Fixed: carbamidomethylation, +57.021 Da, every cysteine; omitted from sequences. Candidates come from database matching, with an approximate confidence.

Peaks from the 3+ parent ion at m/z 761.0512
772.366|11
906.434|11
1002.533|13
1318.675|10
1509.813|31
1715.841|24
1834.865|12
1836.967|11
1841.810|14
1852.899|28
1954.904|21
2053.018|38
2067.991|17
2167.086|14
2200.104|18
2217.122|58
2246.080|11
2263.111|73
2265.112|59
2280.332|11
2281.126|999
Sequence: DISLHSVLHSQTGPVNQM(+15.99)SSK - good
Molecular formula: C95H157N29O34S | Error: +6.5 ppm | Share of listed intensity explained: 76% | Cleavages seen: 6 of 20 | Source protein: Methylcytosine dioxygenase TET2 (Tet2, Q4JK59) | Protein positions: 543-563 | Species: Mus musculus | Measured neutral mass: 2280.132 Da | Order not fixed by the main ion series: D1-I2, S3-L4, S6-H9, S10-T12, P14-K21
Assigned peaks: y8 906.43, b9 1002.53, b12 1318.68, y16 1715.84, y17 1852.90, y19 2053.02, parent 2281.13

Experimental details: The sample derives from Mus musculus. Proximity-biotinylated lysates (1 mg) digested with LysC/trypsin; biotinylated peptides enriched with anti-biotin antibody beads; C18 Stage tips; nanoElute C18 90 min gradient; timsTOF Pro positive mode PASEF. Experimental condition: treatment: proximity-dependent biotinylation of Lima1 interactors; extract: anti-biotin antibody enrichment of biotinylated peptides. Peptides were produced with trypsin as the protease. Instrument = timsTOF Pro. Fragments with a clear isotope pattern were recalculated as singly charged ions.